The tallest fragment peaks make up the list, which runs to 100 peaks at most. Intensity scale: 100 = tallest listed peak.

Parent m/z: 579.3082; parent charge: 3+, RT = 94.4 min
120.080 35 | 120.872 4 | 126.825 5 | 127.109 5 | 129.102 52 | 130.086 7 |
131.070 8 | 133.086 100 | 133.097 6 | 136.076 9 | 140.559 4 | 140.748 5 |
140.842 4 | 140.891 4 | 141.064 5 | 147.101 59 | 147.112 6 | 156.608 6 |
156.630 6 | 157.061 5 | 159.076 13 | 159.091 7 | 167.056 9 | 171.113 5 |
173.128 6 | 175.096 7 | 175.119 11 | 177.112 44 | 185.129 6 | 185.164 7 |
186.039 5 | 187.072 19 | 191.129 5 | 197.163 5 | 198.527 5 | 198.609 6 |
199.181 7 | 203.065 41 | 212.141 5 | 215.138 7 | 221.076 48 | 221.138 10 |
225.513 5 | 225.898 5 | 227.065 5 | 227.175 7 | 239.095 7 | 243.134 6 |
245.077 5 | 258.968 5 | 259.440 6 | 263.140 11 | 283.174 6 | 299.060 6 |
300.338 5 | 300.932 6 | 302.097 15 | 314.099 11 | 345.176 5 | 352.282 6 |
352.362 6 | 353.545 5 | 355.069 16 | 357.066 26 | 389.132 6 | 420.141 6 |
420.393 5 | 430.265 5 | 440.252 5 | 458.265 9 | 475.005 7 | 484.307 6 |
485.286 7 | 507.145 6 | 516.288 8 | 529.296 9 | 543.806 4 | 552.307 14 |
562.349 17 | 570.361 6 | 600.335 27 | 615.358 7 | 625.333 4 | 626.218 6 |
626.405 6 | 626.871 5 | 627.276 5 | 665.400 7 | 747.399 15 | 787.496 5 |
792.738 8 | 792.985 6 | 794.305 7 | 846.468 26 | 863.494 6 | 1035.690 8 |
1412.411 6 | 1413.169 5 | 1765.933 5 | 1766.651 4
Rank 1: KTDIAAFVKEILGEDS (secure, 99%)
Modifications: none
Chemical formula: C77H126N18O27
Calculated monoisotopic mass: 1734.9040 Da
Precursor error: -0.7 ppm
Bond coverage: 9 of 15
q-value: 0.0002
Protein match: Dual specificity mitogen-activated protein kinase kinase 3 (MAP2K3, P46734)
Location: 332-347
Organism: Homo sapiens
Ion assignments:
120.080  imm. F
203.065  y2-H2O+
212.141  b2-H2O+
221.076  y2+
302.097  int(GED)
345.176  b3+
389.132  y4-H2O+
430.265  a4+
440.252  b4-H2O+
458.265  b4+
529.296  b5+
552.307  b10++
600.335  b6+
665.400  b12++
747.399  b7+
846.468  b8+

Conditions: The origin of the sample is Homo sapiens. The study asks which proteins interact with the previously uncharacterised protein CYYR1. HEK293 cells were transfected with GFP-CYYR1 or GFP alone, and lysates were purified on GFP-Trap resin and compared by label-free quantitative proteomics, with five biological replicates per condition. Conditions of this sample: strain: HEK293; material: cell lysate; extract: GFP-Trap affinity pull-down. Enzyme used for proteolysis: trypsin. Spectra from Q Exactive HF-X, fragmentation method HCD.